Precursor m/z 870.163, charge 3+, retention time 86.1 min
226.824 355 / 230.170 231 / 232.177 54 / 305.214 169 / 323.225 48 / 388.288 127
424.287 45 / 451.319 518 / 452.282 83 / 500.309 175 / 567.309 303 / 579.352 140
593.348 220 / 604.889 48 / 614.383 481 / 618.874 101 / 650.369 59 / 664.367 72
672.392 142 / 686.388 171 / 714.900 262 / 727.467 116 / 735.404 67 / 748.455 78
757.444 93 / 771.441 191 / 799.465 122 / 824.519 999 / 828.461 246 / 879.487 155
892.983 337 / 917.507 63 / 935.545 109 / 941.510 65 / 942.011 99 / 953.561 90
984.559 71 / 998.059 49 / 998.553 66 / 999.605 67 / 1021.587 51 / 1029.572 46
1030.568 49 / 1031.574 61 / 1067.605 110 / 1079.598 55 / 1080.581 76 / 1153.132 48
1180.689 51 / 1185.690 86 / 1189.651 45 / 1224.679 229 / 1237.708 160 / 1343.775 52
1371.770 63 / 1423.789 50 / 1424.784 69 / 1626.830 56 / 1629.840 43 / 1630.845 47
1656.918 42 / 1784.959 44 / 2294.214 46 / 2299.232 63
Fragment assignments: {"cleaved tag": 305.214, "a1": 424.287, "y1": 451.319, "b1": 452.282, "b3++": 500.309, "b2": 567.309, "b4++": 593.348, "y2": 614.383, "b5++": 686.388, "b6++": 714.900, "y3": 727.467, "b7++": 771.441, "y4": 824.519, "b8++": 828.461, "b9++": 892.983, "y5-H2O": 935.545, "b10++": 941.510, "b10++ iso1": 942.011, "y5": 953.561, "b11++": 998.059, "b11++ iso1": 998.553, "b3": 999.605, "y11++": 1021.587, "y6": 1067.605, "y7": 1180.689, "b4": 1185.690, "y8": 1237.708, "a5": 1343.775, "b5": 1371.770, "y9": 1423.789, "y9 iso1": 1424.784, "b9": 1784.959}
Possible identities: {"(tmtpro)-FDK(tmtpro)WWGLNEPLYK(tmtpro)": "99%"}
Formula: C108[13C]21H189N21[15N]6O29
Calculated mass: 2607.4671 Da
Intensity explained: 66%
Bonds covered: 12 of 12
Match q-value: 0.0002
Protein match: ABC-type Dipeptide transport protein, periplasmic (dppA, Q6MQU9)
Species: Bdellovibrio bacteriovorus
Order not fixed by the main ion series: none

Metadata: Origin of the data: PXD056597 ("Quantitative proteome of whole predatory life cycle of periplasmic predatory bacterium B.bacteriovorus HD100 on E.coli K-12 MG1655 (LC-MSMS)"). The origin of the sample is Bdellovibrio bacteriovorus HD100. Sample details: strain: HD100 and K-12 MG1655; material: cell pellet; genotype: wild type; medium: Ca/HEPES buffer. Cleavage enzyme: trypsin. The experiment used Orbitrap Fusion Lumos as its mass spectrometer.